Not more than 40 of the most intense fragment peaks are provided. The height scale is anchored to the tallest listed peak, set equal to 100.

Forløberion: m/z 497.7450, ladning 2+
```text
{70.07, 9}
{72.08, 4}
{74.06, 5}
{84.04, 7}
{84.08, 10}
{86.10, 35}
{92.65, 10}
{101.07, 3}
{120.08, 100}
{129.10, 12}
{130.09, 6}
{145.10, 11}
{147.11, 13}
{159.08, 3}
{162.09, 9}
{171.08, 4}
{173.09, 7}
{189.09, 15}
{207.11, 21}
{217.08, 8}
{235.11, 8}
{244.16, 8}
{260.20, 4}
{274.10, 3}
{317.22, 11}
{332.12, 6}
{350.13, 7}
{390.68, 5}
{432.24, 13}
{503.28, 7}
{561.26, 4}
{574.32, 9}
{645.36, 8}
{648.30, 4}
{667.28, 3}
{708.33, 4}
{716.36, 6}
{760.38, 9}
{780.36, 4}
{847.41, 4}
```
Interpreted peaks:
| m/z | ion |
|---|---|
| 84.08 | imm. K-NH3 |
| 86.10 | imm. L/I |
| 120.08 | imm. F |
| 129.10 | y1-H2O |
| 130.09 | y1-NH3 |
| 147.11 | y1 |
| 207.11 | a2 |
| 235.11 | b2 |
| 260.20 | y2 |
| 274.10 | int SDA |
| 317.22 | y3 |
| 332.12 | b3-H2O |
| 350.13 | b3 |
| 432.24 | y4 |
| 503.28 | y5 |
| 574.32 | y6 |
| 645.36 | y7 |
| 760.38 | y8 |
| 847.41 | y9 |
ID: FSDAAAN[+0.9840]GIK 99%
PTMs: deamidation on N7
Theoretical neutral mass: 993.4767 Da
Explained intensity: 68%
Backbone bonds with an ion: 9 of 9
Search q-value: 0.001
Species: Sparus aurata
Precursor neutral mass: 993.475 Da

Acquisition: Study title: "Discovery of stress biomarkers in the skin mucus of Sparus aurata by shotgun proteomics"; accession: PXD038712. Sample from Sparus aurata. Sample details: material: skin mucus; treatment: hypoxia. The protease here was trypsin. Instrument | Q Exactive.